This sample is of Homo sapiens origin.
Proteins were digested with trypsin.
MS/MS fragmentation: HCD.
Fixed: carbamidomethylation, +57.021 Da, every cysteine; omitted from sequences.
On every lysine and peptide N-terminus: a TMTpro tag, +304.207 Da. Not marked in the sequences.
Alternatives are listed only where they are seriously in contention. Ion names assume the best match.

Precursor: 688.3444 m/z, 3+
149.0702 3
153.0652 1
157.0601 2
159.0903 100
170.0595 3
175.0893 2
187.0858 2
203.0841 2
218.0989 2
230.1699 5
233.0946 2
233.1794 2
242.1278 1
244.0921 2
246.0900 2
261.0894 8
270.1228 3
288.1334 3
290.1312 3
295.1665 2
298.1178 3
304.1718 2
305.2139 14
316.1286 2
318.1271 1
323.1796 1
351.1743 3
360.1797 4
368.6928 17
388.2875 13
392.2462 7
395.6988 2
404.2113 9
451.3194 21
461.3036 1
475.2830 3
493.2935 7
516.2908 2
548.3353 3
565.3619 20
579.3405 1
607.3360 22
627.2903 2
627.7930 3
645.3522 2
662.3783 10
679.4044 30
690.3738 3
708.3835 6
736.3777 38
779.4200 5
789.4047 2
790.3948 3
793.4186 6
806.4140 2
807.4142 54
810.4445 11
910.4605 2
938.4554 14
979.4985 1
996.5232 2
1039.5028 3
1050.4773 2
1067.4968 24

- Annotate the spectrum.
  {"immonium W": 159.09, "b5": 807.41, "b4": 736.38, "y3": 679.40, "b7": 1067.50, "b3": 607.34, "y1": 451.32, "y2": 565.36, "b6": 938.46, "whole tag": 305.21, "y4": 810.44, "y3-NH3": 662.38, "int(ME)": 261.09, "b2": 493.29, "b1": 392.25, "a4": 708.38, "y4-NH3": 793.42, "a5": 779.42, "y2-NH3": 548.34, "a7": 1039.50, "int(WM-CO)": 290.13, "int(EW-H2O)": 298.12, "b2-H2O": 475.28, "b5-NH3": 790.39, "int(EW-CO)": 288.13, "int(AM-CO)": 175.09, "a6": 910.46, "y5": 996.52, "int(NE)": 244.09, "b5-H2O": 789.40, "int(MN)": 246.09, "int(AM)": 203.08, "int(EW)": 316.13, "int(ME-CO)": 233.09, "b7-NH3": 1050.48, "y5-NH3": 979.50, "a3": 579.34, "int(WM)": 318.13}

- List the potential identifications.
  STNEAMEWMNNK (0.99)

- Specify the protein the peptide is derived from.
  Heat shock 70 kDa protein 4 (HSPA4, P34932), residues 737 to 748.

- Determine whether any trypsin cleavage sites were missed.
  No missed sites.

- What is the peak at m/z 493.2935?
  You are looking at b2 at m/z 493.2935, which corresponds to the first 2 residues (ST), charge 1+.

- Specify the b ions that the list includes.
  b1, b2, b3, b4, b5, b6 and b7.